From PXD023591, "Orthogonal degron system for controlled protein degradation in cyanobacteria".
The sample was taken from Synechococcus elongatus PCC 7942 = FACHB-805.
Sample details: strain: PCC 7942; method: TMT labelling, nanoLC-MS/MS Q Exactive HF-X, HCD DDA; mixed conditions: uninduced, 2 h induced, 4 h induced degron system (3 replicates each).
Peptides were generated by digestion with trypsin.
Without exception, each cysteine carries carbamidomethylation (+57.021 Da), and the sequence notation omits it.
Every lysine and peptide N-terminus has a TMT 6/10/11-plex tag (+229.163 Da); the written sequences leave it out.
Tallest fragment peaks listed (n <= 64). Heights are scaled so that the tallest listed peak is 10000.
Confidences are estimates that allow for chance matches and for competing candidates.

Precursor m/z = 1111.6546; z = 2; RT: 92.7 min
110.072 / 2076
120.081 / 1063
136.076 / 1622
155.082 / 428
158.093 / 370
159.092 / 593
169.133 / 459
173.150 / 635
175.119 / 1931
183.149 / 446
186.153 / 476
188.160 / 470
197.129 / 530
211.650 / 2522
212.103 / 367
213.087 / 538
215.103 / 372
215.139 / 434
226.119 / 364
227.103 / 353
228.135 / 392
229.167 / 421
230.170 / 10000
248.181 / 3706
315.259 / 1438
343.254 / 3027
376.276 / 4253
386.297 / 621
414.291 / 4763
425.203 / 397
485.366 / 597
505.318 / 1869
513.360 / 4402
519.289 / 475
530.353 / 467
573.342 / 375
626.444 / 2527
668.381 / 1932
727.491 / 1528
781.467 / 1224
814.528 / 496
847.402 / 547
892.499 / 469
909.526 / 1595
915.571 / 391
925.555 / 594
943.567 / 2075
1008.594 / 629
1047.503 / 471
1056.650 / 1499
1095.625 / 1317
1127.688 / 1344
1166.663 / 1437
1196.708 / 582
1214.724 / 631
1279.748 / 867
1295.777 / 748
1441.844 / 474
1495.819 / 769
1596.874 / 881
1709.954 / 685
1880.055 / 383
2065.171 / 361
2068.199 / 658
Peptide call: LAVLTSEIASVQLYEK (high, 99%)
Modified residues: only the fixed ones
Molecular formula: C96[13C]8H174N20[15N]2O30
Explained intensity: 73%
Cleavages seen: 15 of 15
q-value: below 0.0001
From protein: UPF0367 protein Synpcc7942_1638 (Synpcc7942_1638, Q31MQ1)
Taxon: Synechococcus elongatus
What each peak is: 230.170: cleaved tag, 414.291: b2, 513.360: b3, 376.276: y1, 343.254: b1, 626.444: b4, 943.567: b7, 668.381: y3, 505.318: y2, 136.076: imm Y, 909.526: y5, 727.491: b5, 1056.650: b8, 315.259: a1, 1166.663: y8, 1127.688: b9, 1095.625: y7, 781.467: y4, 1596.874: y12, 1279.748: y9, 1495.819: y11, 1295.777: b11-H2O, 1709.954: y13, 1214.724: b10, 1008.594: y6, 386.297: a2, 485.366: a3, 925.555: b7-H2O, 1196.708: b10-H2O, 197.129: int LT-H2O, 814.528: b6, 1441.844: b12, 892.499: y5-NH3, 215.139: int LT, 228.135: int VQ, 915.571: a7, 1880.055: y15